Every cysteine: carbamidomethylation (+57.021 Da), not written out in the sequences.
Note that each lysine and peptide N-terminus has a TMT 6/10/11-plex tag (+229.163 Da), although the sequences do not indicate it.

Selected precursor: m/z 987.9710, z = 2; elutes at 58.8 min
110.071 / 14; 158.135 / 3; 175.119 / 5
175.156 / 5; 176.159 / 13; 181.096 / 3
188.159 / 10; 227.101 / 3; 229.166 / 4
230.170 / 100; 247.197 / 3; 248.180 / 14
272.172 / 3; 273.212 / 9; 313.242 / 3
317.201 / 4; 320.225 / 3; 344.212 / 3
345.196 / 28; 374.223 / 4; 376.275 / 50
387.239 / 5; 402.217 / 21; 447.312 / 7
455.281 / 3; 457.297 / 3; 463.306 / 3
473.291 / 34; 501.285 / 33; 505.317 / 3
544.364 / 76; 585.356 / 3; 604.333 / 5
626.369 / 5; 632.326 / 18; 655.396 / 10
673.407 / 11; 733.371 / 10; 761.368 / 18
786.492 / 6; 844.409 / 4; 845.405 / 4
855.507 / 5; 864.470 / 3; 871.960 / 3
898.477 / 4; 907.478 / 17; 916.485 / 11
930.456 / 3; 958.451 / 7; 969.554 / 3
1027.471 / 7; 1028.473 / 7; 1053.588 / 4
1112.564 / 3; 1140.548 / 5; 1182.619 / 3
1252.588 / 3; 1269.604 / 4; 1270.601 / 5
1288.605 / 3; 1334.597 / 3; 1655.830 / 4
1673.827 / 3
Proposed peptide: DGVMEM[Oxidation]NS[Phospho]IEPAK (prob. 0.99)
Elemental formula: C74[13C]8H138N17[15N]2O30PS2
Calculated mass: 1973.9245 Da
Bond coverage: 10 of 12
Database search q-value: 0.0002
Fragment assignments: 376.275 -> y1; 447.312 -> y2; 544.364 -> y3; 673.407 -> y4; 786.492 -> y5; 345.196 -> b1; 402.217 -> b2; 501.285 -> b3; 632.326 -> b4; 761.368 -> b5; 655.396 -> y4-H2O; 855.507 -> y6-H3PO4; 969.554 -> y7-H3PO4; 844.409 -> b6-CH4SO; 958.451 -> b7-CH4SO; 317.201 -> a1; 374.223 -> a2; 473.291 -> a3; 604.333 -> a4; 733.371 -> a5; 227.101 -> EP internal; 230.170 -> whole tag

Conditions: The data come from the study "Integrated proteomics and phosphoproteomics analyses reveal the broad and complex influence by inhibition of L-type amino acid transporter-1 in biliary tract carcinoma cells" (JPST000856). The sample derives from Homo sapiens. Conditions of this sample: strain: KKU-100; material: biliary tract cancer cells; extract: IMAC phosphopeptide enrichment. The enzyme used for digestion was trypsin. Measured on Q Exactive.